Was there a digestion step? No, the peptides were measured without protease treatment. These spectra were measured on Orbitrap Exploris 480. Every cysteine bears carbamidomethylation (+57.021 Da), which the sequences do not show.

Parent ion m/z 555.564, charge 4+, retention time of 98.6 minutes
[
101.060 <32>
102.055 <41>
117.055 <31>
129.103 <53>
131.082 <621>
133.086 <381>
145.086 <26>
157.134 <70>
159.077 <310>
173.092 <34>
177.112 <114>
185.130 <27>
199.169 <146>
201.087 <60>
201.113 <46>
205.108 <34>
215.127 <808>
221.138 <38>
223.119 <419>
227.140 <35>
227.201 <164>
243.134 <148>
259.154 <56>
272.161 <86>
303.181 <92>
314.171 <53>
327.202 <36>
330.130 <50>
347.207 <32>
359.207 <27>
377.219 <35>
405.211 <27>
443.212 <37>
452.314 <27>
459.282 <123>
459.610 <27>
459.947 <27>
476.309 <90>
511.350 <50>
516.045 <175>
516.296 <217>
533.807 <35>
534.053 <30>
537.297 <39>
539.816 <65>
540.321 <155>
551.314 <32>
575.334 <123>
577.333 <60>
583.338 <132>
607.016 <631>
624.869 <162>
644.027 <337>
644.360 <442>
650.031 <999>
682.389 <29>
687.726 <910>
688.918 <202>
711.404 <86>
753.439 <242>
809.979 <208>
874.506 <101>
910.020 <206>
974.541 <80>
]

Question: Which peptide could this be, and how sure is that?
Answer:
1. SAIEAELEKVAHQLQALRRG (99%)

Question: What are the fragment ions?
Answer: 102.06 = immonium E, 131.08 = a2, 157.13 = internal-AI-CO, 159.08 = b2, 173.09 = internal-EA-CO, 185.13 = internal-AI, 201.09 = internal-EA, 243.13 = internal-IE, 272.16 = b3, 314.17 = internal-AIE, 330.13 = internal-EAE, 443.21 = internal-IEAE, 459.61 = y12+++, 459.95 = y12+++ M+1, 516.05 = y18++++, 516.30 = y18++++ M+1, 533.81 = y19++++, 534.05 = y19++++ M+1, 539.82 = y9++, 540.32 = y14+++, 575.33 = y10++, 583.34 = y15+++, 607.02 = y16+++, 624.87 = y11++, 650.03 = y17+++, 687.73 = y18+++, 688.92 = y12++, 711.40 = y19+++, 753.44 = y13++, 809.98 = y14++, 874.51 = y15++, 910.02 = y16++, 974.54 = y17++